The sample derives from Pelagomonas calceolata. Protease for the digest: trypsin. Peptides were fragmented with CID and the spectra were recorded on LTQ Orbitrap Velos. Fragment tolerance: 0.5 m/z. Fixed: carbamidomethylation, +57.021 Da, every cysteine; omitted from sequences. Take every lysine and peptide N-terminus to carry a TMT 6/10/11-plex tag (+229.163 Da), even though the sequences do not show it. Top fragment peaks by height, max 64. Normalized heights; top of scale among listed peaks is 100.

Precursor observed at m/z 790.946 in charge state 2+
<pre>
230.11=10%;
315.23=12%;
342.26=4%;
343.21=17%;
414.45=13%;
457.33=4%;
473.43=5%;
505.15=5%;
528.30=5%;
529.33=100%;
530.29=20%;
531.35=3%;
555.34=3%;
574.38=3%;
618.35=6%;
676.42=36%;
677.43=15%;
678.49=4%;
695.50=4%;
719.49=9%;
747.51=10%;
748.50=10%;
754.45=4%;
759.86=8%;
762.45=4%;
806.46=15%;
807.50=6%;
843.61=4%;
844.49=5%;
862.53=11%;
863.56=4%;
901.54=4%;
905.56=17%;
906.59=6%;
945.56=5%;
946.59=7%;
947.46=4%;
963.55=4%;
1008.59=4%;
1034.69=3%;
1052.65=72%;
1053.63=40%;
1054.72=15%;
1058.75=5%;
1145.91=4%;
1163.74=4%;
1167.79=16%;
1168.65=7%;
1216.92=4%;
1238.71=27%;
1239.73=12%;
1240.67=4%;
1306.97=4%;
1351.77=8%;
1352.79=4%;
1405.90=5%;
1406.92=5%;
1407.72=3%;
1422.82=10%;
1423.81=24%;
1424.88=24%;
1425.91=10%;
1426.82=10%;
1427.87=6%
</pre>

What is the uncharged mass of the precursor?
1579.877 Da, calculated as (m/z − 1.00728) × 2.

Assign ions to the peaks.
m/z 315.23: a1
m/z 343.21: b1
m/z 414.45: b2
m/z 529.33: b3
m/z 530.29: b3 M+1
m/z 618.35: y6
m/z 676.42: b4
m/z 677.43: b4 M+1
m/z 719.49: y7
m/z 747.51: a5
m/z 806.46: y8
m/z 807.50: y8 M+1
m/z 844.49: b6-H2O
m/z 862.53: b6
m/z 863.56: b6 M+1
m/z 905.56: y9
m/z 906.59: y9 M+1
m/z 945.56: b7-H2O
m/z 946.59: b7-NH3
m/z 947.46: b7-NH3 M+1
m/z 963.55: b7
m/z 1034.69: y10-H2O
m/z 1052.65: y10
m/z 1053.63: y10 M+1
m/z 1058.75: b8-H2O
m/z 1163.74: b9
m/z 1167.79: y11
m/z 1168.65: y11 M+1
m/z 1238.71: y12
m/z 1239.73: y12 M+1

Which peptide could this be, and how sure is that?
{"LADFVSTLSAATR": "99%"}

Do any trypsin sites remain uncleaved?
Missed cleavages: none.

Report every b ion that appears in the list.
b1, b2, b3, b4, b6, b7 and b9.